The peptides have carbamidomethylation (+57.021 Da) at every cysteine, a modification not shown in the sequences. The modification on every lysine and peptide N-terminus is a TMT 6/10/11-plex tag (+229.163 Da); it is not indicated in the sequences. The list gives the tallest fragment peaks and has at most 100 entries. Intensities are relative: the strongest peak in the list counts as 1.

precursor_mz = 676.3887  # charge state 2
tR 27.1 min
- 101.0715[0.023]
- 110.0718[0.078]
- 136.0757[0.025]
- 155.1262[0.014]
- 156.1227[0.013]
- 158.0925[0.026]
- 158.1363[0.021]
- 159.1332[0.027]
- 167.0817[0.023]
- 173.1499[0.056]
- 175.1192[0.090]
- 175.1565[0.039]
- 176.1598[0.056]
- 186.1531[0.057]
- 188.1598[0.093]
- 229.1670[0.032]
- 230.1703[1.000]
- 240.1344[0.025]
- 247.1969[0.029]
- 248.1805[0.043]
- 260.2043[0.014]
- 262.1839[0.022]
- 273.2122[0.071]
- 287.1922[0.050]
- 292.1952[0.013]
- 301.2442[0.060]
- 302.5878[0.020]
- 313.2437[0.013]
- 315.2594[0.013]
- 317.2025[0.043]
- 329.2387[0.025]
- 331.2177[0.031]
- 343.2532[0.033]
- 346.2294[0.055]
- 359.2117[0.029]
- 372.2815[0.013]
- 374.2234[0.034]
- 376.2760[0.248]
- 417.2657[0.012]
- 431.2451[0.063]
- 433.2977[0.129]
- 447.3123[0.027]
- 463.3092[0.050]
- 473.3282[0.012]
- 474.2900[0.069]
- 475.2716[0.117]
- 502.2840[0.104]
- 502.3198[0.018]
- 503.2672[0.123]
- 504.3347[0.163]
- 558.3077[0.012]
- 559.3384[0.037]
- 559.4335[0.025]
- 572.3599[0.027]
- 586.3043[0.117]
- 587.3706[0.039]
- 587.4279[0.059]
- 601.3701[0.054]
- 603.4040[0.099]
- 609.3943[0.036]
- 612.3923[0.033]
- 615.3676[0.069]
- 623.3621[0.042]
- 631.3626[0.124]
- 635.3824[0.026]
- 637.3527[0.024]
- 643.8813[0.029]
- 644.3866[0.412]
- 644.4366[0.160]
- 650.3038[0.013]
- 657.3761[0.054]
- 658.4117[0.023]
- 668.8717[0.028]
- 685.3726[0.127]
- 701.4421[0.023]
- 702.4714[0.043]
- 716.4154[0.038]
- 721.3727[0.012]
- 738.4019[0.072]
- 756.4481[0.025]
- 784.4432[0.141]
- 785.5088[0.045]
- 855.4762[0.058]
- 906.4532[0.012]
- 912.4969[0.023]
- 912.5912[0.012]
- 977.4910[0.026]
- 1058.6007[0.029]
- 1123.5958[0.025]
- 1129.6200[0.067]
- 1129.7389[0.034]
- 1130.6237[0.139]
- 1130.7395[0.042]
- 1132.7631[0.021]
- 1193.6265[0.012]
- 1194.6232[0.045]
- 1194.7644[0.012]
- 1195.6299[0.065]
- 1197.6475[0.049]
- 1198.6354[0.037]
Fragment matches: 376.28: y(1) | 433.30: y(2) | 504.33: y(3) | 603.40: y(4) | 702.47: y(5) | 287.19: b(1) | 374.22: b(2) | 503.27: b(3) | 650.30: b(4) | 785.51: y(6)-CH4SO | 586.30: b(4)-CH4SO | 685.37: b(5)-CH4SO | 784.44: b(6)-CH4SO | 855.48: b(7)-CH4SO | 912.50: b(8)-CH4SO | 346.23: a(2) | 475.27: a(3) | 644.39: parent-CH4SO²⁺ | 230.17: cleaved tag
Suggested sequence: GSEM(+15.99)VVAGK 0.99
PTMs: oxidation on M4 | Chemical formula: C52[13C]8H104N12[15N]2O18S | Error: +3.4 ppm | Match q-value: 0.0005 | Species: Mus musculus | Measured neutral mass: 1350.763 Da | Order taken from the database: none

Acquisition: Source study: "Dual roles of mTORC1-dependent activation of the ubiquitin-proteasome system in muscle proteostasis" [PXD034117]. The sample derives from Mus musculus. Conditions of this sample: material: skeletal muscle. enzyme=trypsin. Spectrometer: Q Exactive HF.